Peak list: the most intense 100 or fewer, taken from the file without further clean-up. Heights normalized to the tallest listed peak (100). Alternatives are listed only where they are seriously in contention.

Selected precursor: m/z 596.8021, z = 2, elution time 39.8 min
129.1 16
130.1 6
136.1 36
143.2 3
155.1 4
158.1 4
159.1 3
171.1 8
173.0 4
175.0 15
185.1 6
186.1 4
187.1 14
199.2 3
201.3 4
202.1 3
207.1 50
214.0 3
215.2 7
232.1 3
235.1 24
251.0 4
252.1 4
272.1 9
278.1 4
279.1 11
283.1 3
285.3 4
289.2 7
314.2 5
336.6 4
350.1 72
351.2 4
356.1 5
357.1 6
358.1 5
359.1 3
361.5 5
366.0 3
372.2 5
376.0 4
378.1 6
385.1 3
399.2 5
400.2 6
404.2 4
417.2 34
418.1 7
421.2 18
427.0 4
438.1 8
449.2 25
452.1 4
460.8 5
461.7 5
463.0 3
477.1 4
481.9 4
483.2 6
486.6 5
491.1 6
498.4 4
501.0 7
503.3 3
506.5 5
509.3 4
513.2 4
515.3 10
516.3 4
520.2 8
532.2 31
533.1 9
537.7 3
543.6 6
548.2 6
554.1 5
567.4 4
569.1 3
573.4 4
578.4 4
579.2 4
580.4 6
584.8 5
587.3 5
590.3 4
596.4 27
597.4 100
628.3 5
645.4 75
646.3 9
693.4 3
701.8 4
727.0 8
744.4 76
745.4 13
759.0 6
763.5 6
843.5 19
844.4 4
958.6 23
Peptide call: AYDVVIDQNR - very strong, 99%
Calculated mass: 1191.5884 Da
Intensity explained: 56%
Matched peaks: 136.1 imm(Y), 158.1 y(1)-NH3+, 175.0 y(1)+, 207.1 a(2)+, 235.1 b(2)+, 272.1 y(2)-NH3+, 289.2 y(2)+, 350.1 b(3)+, 351.2 b(3)+ M+1, 399.2 y(3)-H2O+, 400.2 y(3)-NH3+, 417.2 y(3)+, 418.1 y(3)+ M+1, 421.2 a(4)+, 449.2 b(4)+, 515.3 y(4)-NH3+, 516.3 y(4)-NH3+ M+1, 532.2 y(4)+, 533.1 y(4)+ M+1, 548.2 b(5)+, 628.3 y(5)-NH3+, 645.4 y(5)+, 646.3 y(5)+ M+1, 744.4 y(6)+, 745.4 y(6)+ M+1, 843.5 y(7)+, 844.4 y(7)+ M+1, 958.6 y(8)+

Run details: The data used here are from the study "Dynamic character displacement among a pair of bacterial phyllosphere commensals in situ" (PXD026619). Organisms in this study: Rhizobium sp. Leaf68 and Sphingomonas sp. Leaf257. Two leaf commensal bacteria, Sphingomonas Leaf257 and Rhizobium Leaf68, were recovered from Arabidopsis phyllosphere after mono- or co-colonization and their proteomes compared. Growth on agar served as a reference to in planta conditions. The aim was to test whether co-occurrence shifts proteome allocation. For digestion, trypsin was used. The instrument in this experiment was Orbitrap Fusion; ions were fragmented by HCD. MS2 resolution: low (0.5 m/z tolerance).